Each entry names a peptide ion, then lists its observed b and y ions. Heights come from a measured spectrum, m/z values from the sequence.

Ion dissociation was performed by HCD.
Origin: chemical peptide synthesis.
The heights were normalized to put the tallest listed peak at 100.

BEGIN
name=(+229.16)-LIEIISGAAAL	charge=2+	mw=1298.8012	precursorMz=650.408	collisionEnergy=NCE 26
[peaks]
[132.102,12] "y1"
[203.139,44] "y2"
[274.176,12] "y3"
[456.338,4] "b2"
[489.267,8] "y6"
[585.381,20] "b3"
[698.465,72] "b4"
[811.549,100] "b5"
[898.581,28] "b6"
[955.603,40] "b7"
[1026.640,56] "b8"
[1097.677,48] "b9"
[1168.714,8] "b10"
END

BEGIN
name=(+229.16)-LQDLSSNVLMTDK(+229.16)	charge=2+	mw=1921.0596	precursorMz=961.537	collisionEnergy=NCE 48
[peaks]
[343.254,49] "b1"
[376.276,52] "y1"
[471.313,26] "b2"
[491.303,9] "y2"
[586.340,100] "b3"
[592.350,9] "y3"
[699.424,15] "b4"
[723.391,6] "y4"
[786.456,13] "b5"
[836.475,4] "y5"
[873.488,8] "b6"
[987.531,20] "b7"
[1086.599,3] "b8"
END

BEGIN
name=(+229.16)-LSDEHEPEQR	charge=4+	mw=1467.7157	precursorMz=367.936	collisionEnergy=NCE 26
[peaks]
[175.119,14] "y1"
[265.140,16] "y4++"
[303.178,47] "y2"
[398.191,23] "y6++"
[406.211,15] "b5++"
[432.220,51] "y3"
[462.712,20] "y7++"
[470.732,25] "b6++"
[519.259,17] "b7++"
[520.226,35] "y8++"
[529.273,100] "y4"
[545.313,3] "b3"
[658.315,28] "y5"
[674.356,3] "b4"
END

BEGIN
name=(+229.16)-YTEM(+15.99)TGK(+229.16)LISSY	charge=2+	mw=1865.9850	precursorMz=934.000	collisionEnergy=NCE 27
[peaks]
[182.081,2] "y1"
[269.113,2] "y2"
[393.234,32] "b1"
[494.281,14] "b2"
[623.324,23] "b3"
[643.347,15] "b7++"
[699.889,49] "b8++"
[756.431,100] "b9++"
[770.359,6] "b4"
[799.947,42] "b10++"
[843.463,34] "b11++"
[871.407,6] "b5"
[928.428,2] "b6"
[939.571,5] "y6"
[996.593,24] "y7"
[1097.640,12] "y8"
[1244.676,6] "y9"
[1373.718,3] "y10"
[1474.766,8] "y11"
END